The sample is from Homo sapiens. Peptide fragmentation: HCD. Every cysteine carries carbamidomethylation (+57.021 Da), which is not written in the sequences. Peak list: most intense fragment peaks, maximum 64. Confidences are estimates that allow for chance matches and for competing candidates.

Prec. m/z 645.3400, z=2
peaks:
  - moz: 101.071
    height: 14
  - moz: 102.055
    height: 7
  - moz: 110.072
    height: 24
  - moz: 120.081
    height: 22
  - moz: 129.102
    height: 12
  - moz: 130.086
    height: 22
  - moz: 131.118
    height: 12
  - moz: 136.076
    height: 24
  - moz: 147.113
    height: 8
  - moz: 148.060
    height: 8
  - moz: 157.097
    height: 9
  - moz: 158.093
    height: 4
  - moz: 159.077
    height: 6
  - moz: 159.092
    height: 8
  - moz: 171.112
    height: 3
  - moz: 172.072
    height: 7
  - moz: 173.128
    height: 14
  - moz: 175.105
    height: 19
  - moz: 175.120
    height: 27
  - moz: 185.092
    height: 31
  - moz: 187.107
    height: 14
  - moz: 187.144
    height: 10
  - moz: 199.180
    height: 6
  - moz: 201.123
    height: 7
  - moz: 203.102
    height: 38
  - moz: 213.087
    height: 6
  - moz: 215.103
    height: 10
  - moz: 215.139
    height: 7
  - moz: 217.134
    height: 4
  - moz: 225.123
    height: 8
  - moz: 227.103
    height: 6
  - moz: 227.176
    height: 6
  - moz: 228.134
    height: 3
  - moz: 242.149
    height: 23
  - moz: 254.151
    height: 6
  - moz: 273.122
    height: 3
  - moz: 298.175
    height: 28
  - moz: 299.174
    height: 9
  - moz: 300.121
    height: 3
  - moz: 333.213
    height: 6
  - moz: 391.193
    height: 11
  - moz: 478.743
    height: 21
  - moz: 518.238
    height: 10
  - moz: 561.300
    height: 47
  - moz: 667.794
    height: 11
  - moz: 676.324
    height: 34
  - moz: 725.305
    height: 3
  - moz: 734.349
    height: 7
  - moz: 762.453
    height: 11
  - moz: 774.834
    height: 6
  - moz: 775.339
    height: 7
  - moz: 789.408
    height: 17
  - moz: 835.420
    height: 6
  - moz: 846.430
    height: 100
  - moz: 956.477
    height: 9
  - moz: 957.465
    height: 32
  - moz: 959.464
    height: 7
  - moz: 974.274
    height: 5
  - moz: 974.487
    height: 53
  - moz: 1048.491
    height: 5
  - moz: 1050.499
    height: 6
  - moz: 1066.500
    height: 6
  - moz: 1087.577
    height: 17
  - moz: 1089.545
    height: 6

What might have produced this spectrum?
TTIQGLDGLSER
Chance of being right: 99%
Other candidates: none

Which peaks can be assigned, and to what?
  846.430 y8
  974.487 y9
  561.300 y5
  203.102 b2
  676.324 y6
  957.465 y9-17
  185.092 b2-18
  298.175 b3-18
  175.120 y1
  242.149 int(IQ)
  478.743 y9-18(2+)
  175.105 a2
  789.408 y7
  1087.577 y10
  101.071 Q immonium
  173.128 int(LS-28)
  391.193 y3
  187.144 int(TI-28)
  956.477 y9-18
  201.123 int(LS)
  102.055 E immonium
  215.139 int(TI)
  158.093 y1-17
  171.112 int(GL)

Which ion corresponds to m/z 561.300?
The m/z 561.300 peak is y5, meaning the last 5 residues (GLSER), charge 1+.

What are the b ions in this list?
b2.

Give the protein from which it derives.
Fructose-bisphosphate aldolase B (ALDOB, P05062), residues 123 to 134.